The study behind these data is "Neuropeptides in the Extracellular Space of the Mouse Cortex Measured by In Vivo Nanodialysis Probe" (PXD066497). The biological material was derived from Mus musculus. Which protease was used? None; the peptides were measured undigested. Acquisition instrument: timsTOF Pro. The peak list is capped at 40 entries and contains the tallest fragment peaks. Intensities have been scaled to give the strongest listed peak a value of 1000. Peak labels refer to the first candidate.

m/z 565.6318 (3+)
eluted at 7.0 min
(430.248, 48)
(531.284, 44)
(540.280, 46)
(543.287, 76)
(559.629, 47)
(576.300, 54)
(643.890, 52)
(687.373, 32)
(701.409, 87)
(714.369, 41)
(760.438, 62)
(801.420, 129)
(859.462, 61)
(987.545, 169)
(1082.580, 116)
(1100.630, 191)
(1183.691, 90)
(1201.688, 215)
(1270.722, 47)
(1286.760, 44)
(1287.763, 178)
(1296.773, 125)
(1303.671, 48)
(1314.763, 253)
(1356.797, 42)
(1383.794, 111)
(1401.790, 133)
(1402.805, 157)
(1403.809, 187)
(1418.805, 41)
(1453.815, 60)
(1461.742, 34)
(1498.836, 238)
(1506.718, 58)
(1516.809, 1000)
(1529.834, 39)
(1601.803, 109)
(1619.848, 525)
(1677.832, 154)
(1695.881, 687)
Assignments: 1516.809 = b14, 1619.848 = b15, 1314.763 = b12, 1498.836 = b14-H2O, 1201.688 = b11, 1100.630 = b10, 1403.809 = b13 iso2, 987.545 = b9, 1402.805 = b13 iso1, 1401.790 = b13, 801.420 = b15-H2O²⁺, 1296.773 = b12-H2O, 1383.794 = b13-H2O, 1601.803 = b15-H2O, 1183.691 = b11-H2O, 701.409 = b13²⁺, 543.287 = b5, 859.462 = b8, 430.248 = b8²⁺, 559.629 = prec-H2O³⁺
Putative IDs:
- SRNGKTSKKITISDCG | 0.90
PTMs: none
Elemental formula: C68H123N23O25S
Matched intensity: 68%
Bond coverage: 9 of 15
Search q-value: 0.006
Protein match: Peptidyl-prolyl cis-trans isomerase A (Ppia, P17742)
Residues: 147-162
Taxon: Mus musculus
Neutral mass: 1693.874 Da
Order not shown by the fragments: S1-K5, T6-K8